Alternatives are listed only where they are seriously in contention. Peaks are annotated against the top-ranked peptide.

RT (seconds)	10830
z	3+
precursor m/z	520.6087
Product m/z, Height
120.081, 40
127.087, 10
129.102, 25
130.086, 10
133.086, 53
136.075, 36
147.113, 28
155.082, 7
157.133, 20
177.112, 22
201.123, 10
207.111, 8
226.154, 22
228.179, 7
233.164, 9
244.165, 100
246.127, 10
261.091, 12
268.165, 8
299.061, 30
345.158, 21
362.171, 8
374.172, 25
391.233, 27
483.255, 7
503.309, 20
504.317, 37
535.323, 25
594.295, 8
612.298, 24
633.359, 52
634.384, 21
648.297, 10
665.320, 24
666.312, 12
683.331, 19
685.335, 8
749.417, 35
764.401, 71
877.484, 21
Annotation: 147.113: y1, 244.165: y2, 391.233: y3, 504.317: y4, 633.359: y5, 764.401: y6, 877.484: y7, 155.082: b2, 268.165: b3, 483.255: b5, 612.298: b6, 683.331: b7, 129.102: y1-H2O, 130.086: y1-NH3, 226.154: y2-H2O, 665.320: b7-H2O, 666.312: b7-NH3, 127.087: a2, 201.123: internal-LS, 261.091: internal-ME, 374.172: internal-LME, 120.081: imm F
Candidate: GPLSQEALMELFPK
Est. probability: 0.99
Next best: none
Mods: none; Formula: C71H114N16O21S; Calculated monoisotopic mass: 1558.8065 Da; Precursor mass error: -1.4 ppm; Share of listed intensity explained: 63%; Species: Homo sapiens

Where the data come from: Species of origin: Homo sapiens. Sample conditions: strain: K562; treatment: none (nuclear proteome); extract: nuclear extract, FASP digest; method: label-free, SAX fractionation; fraction: SAX pH 4. Proteolytic enzyme: trypsin. Fragment ions were generated by HCD.